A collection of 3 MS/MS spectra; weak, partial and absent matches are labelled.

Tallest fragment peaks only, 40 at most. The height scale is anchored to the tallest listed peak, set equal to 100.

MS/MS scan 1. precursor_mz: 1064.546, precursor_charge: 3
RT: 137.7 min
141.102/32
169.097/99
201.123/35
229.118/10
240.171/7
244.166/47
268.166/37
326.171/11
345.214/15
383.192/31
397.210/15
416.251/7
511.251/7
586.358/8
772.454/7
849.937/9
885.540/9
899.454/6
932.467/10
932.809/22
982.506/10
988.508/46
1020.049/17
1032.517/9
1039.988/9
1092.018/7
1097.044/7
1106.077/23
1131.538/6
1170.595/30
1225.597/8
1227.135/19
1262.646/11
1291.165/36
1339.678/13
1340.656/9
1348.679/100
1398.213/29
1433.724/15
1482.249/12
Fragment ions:
141.102  internal PA-CO
169.097  internal PA
201.123  a2
229.118  b2
244.166  y2
268.166  internal PAV
326.171  b3
345.214  y3
383.192  internal PAVN(+0.98)
397.210  b4
416.251  y4
511.251  internal PAVN(+0.98)GA
586.358  y6
772.454  y8
849.937  y15^2
885.540  y9
988.508  y28^3
1020.049  y18^2
1106.077  y20^2
1170.595  y21^2
1227.135  y22^2
1262.646  y23^2
1291.165  y24^2
1339.678  y25-H2O^2
1348.679  y25^2
1398.213  y26^2
1433.724  y27^2
1482.249  y28^2
Sequence: DIPAVN(+0.98)GAIEGDQIVYRDYTDISVAVATPK
Certainty: confident
Bond coverage: 17 of 29

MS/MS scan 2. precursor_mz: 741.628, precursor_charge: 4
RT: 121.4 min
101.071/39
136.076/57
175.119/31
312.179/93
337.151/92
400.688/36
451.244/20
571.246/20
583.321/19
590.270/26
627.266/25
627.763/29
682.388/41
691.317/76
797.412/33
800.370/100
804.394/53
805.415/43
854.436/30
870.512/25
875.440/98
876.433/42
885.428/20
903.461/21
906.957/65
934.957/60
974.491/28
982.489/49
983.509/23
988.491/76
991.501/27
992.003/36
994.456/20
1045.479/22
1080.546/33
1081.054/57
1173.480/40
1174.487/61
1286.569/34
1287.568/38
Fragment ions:
101.071  imm(Q)
136.076  imm(Y)
175.119  y1
312.179  y2
337.151  y5-H2O^2
583.321  b5
590.270  y4
682.388  b6
691.317  y5
797.412  b7
804.394  y6
854.436  b8
875.440  y7
876.433  y14-H2O^2
885.428  y14^2
906.957  b16^2
934.957  y15^2
982.489  b9
988.491  b17^2
991.501  y16^2
992.003  y16^2 iso1
1080.546  b19^2
1081.054  b19^2 iso1
Sequence: ERPVTVN(+0.98)GQIVSRPMM(+15.99)YLALTYDHR
Certainty: tentative
Lower-ranked matches: ERPVTVN(+0.98)GQIVSRPM(+15.99)MYLALTYDHR - tentative
Too few site-determining ions to place the modification firmly.

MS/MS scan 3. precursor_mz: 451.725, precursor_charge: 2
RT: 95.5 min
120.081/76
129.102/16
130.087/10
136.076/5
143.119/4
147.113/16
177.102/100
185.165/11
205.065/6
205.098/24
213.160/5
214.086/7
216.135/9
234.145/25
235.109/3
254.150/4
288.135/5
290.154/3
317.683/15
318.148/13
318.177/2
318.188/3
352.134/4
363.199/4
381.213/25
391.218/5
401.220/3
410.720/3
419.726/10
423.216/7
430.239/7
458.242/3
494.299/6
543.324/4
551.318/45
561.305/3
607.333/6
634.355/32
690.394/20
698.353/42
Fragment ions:
120.081  imm(F)
129.102  y1-H2O
130.087  y1-NH3
147.113  y1
177.102  a2
205.065  internal M(+15.99)G
205.098  b2
216.135  y2-H2O
234.145  y2
235.109  internal FS
288.135  b3-CH4SO
318.148  internal M(+15.99)GL
352.134  b3
363.199  y3-H2O
381.213  y3
391.218  y7-CH4SO^2
419.726  prec-CH4SO^2
423.216  y7^2
458.242  b5-CH4SO
494.299  y4
551.318  y5
634.355  y6-CH4SO
698.353  y6
Sequence: GFM(+15.99)GLFSK
Certainty: confident
Bond coverage: 7 of 7

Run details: The sample analysed here came from Saccharomyces cerevisiae. The protease here was trypsin. Spectra were acquired on Orbitrap Exploris 480.